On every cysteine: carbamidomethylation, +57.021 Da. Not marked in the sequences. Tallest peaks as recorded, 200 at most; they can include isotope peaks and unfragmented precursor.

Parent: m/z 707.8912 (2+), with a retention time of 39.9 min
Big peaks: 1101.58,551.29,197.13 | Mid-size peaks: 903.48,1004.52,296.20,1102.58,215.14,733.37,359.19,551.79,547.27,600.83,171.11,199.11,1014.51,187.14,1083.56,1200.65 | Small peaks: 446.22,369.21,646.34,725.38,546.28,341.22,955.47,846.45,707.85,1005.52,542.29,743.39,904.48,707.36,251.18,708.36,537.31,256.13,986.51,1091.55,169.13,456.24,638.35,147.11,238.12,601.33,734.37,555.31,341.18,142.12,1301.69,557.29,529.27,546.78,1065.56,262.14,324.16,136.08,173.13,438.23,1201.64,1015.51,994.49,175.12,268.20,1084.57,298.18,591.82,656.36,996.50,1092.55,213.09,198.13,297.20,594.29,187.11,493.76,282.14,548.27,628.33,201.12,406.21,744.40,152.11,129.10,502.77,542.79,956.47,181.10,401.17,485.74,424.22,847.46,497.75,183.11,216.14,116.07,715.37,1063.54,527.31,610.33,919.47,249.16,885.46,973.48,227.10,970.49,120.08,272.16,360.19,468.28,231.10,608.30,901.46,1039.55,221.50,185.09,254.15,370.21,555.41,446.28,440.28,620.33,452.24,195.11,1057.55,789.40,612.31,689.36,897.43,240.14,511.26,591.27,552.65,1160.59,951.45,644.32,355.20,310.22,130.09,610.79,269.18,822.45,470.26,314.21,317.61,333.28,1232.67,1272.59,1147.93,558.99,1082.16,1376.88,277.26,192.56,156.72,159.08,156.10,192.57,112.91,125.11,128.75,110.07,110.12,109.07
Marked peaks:
- 147.11: y1+
- 262.14: y2+
- 359.19: y3+
- 446.22: y4+
- 547.27: y5+
- 646.34: y6+
- 733.37: y7+
- 846.45: y8+
- 903.48: y9+
- 452.24: y9++
- 1004.52: y10+
- 502.77: y10++
- 1101.58: y11+
- 551.29: y11++
- 1200.65: y12+
- 600.83: y12++
- 1301.69: y13+
- 215.14: b2+
- 314.21: b3+
- 129.10: y1-H2O+
- 130.09: y1-NH3+
- 341.18: y3-H2O+
- 628.33: y6-H2O+
- 885.46: y9-H2O+
- 986.51: y10-H2O+
- 493.76: y10-H2O++
- 1083.56: y11-H2O+
- 542.29: y11-H2O++
- 591.82: y12-H2O++
- 197.13: b2-H2O+
- 296.20: b3-H2O+
- 187.14: a2+
- 159.08: internal TG
- 171.11: internal GL
- 173.13: internal TV-CO
- 181.10: internal PT-H2O
- 183.11: internal TV-H2O
- 185.09: internal SP
- 187.11: internal SV
- 199.11: internal PT
- 201.12: internal TV
- 213.09: internal PD
- 238.12: internal PTG-H2O
- 254.15: internal TGL-H2O
- 256.13: internal PTG
- 272.16: internal TGL
- 298.18: internal TVP
- 355.20: internal VPTG
- 369.21: internal PTGL
- 456.24: internal PTGLS
- 555.31: internal PTGLSV
- 198.13: b2-H2O+ isotope
- 216.14: b2+ isotope
- 297.20: b3-H2O+ isotope
- 360.19: y3+ isotope
- 370.21: internal PTGL isotope
- 542.79: y11-H2O++ isotope
- 548.27: y5+ isotope
- 551.79: y11++ isotope
- 601.33: y12++ isotope
- 734.37: y7+ isotope
- 847.46: y8+ isotope
- 904.48: y9+ isotope
- 1005.52: y10+ isotope
- 1084.57: y11-H2O+ isotope
- 1102.58: y11+ isotope
Match: LTVPTGLSVTSPDK
Confidence in the match: 99%
Other possibilities: none
Modifications: none
Molecular formula: C62H107N15O22
Calculated mass: 1413.7715 Da
Share of listed intensity explained: 80%
Measured neutral mass: 1413.768 Da

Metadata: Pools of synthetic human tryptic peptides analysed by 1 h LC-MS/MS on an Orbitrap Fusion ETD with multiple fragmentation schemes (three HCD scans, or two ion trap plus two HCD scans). Sample conditions: run type: standard. The method of fragmentation was HCD. Source: synthetic peptides.